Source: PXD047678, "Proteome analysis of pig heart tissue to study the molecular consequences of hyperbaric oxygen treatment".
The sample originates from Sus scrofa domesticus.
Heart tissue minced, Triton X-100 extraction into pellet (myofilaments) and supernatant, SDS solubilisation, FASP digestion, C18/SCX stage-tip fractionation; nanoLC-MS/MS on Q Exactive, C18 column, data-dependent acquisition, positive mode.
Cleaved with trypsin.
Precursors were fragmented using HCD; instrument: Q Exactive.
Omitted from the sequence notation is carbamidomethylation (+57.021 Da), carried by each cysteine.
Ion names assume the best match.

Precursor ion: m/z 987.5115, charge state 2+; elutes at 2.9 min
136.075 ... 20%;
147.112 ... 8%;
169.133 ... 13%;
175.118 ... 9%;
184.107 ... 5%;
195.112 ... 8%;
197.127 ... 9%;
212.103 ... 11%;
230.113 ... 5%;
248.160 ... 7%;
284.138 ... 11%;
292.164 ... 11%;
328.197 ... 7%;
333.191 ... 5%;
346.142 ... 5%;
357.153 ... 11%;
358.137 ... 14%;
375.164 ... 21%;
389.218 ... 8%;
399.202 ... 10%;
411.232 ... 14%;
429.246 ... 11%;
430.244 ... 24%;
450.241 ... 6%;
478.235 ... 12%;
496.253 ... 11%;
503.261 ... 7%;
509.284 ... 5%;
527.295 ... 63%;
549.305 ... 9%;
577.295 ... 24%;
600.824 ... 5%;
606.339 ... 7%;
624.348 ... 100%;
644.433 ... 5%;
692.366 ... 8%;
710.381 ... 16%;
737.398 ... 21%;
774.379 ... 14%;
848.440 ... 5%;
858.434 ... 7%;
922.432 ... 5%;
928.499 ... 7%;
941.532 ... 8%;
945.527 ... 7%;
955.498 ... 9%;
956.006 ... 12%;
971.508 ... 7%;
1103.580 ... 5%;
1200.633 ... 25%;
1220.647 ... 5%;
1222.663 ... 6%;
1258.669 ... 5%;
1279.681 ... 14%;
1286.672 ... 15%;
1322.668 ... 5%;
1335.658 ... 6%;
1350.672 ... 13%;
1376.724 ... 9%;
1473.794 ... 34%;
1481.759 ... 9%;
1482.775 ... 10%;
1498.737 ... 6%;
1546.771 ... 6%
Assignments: {"y1 +K": 147.112, "y2 +W": 333.191, "y3 +P": 430.244, "y4 +P": 527.295, "y5 +P": 624.348, "y10": 1103.580, "y11 +P": 1200.633, "y11++": 600.824, "b3 +KAQ": 328.197, "b4 +T": 429.246, "b7 +PTM[+15.9949]": 774.379, "b13": 1350.672, "y4-H2O": 509.284, "b4-H2O": 411.232, "b7-CH4SO": 710.381, "b13-CH4SO": 1286.672, "a13": 1322.668, "int. PPP": 292.164, "int. PTM[+15.9949]": 346.142, "int. PPGPEV": 577.295}
ID: KAQTPTM[+15.9949]PPGPEVPPPWK [0.99]
Mass error: +0.2 ppm
Share of listed intensity explained: 47%
Cleavages seen: 9 of 17
Observed mass: 1973.008 Da